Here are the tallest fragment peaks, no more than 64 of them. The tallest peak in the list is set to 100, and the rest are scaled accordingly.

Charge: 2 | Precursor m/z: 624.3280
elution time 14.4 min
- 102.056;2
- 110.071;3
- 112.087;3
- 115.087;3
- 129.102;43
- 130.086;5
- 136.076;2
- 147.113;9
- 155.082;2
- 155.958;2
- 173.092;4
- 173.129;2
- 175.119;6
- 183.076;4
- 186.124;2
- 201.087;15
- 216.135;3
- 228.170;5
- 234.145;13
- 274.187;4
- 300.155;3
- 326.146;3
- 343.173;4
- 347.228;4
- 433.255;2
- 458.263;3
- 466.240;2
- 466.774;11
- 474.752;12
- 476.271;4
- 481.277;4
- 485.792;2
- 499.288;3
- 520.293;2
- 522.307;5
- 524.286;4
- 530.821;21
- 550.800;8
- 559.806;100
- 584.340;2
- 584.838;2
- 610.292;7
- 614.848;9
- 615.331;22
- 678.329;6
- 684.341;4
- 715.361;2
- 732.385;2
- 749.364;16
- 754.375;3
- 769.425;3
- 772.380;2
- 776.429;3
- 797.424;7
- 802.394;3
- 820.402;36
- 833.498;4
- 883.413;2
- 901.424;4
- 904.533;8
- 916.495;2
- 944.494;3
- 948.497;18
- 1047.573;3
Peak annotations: 147.113 y1 | 234.145 y2 | 347.228 y3 | 476.271 y4 | 678.329 y6 | 749.364 y7 | 820.402 y8 | 948.497 y9 | 474.752 y9^2 | 1047.573 y10 | 524.286 y10^2 | 559.806 y11^2 | 201.087 b2 | 300.155 b3 | 499.288 b5 | 772.380 b8 | 901.424 b9 | 129.102 y1-H2O | 130.086 y1-NH3 | 216.135 y2-H2O | 458.263 y4-H2O | 802.394 y8-H2O | 466.240 y9-NH3^2 | 550.800 y11-H2O^2 | 183.076 b2-H2O | 481.277 b5-H2O | 754.375 b8-H2O | 883.413 b9-H2O | 102.056 a1 | 173.092 a2 | 228.170 int(VK)
Proposed peptide: EAVKAASDELSK 99%
PTMs: none; Explained intensity: 68%; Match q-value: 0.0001; From protein: Vinculin (VCL, P18206); Position in protein: 781-792; Neutral mass: 1246.641 Da

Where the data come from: Sample species: Homo sapiens. Conditions of this sample: material: right atrium biopsy; clinical group: mitral valve regurgitation; fraction: 3. The digesting enzyme was trypsin. Data were collected with HCD fragmentation on Q Exactive.